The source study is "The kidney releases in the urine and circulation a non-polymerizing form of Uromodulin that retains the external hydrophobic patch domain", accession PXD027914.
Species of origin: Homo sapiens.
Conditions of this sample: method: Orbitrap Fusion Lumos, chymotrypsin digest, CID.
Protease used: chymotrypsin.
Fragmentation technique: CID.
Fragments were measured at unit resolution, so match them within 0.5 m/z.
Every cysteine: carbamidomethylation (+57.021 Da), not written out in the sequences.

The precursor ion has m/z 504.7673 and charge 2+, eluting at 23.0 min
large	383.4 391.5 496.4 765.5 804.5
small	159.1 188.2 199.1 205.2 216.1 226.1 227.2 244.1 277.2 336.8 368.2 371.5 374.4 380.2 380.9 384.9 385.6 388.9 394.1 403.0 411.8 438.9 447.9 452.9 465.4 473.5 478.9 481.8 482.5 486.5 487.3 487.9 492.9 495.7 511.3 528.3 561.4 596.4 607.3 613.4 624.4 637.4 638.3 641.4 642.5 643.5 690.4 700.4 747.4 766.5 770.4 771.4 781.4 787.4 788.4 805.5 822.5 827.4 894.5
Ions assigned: 205.2 (y(1) +W), 368.2 (y(2) +Y), 637.4 (y(4) +RI), 765.5 (y(5) +K), 383.4 (y(5)^2), 447.9 (y(6)^2 +E), 244.1 (b(2) +NE), 528.3 (b(4) +KR), 641.4 (b(5) +I), 804.5 (b(6) +Y), 403.0 (b(6)^2), 188.2 (y(1)-NH3), 438.9 (y(6)-H2O^2), 226.1 (b(2)-H2O), 624.4 (b(5)-NH3), 787.4 (b(6)-NH3), 216.1 (a(2)), 159.1 (immonium W), 638.3 (y(4) isotope), 642.5 (b(5) isotope), 766.5 (y(5) isotope), 788.4 (b(6)-NH3 isotope), 805.5 (b(6) isotope)
Proposed peptide: NEKRIYW
Estimated confidence: 99%
Mods: none
Molecular formula: C47H69N13O12
Monoisotopic mass: 1007.5189 Da
Share of listed intensity explained: 38%
Bond coverage: 6 of 6
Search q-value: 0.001
Protein match: Pro-epidermal growth factor (EGF, P01133)
Protein positions: 84-90
Precursor neutral mass: 1007.520 Da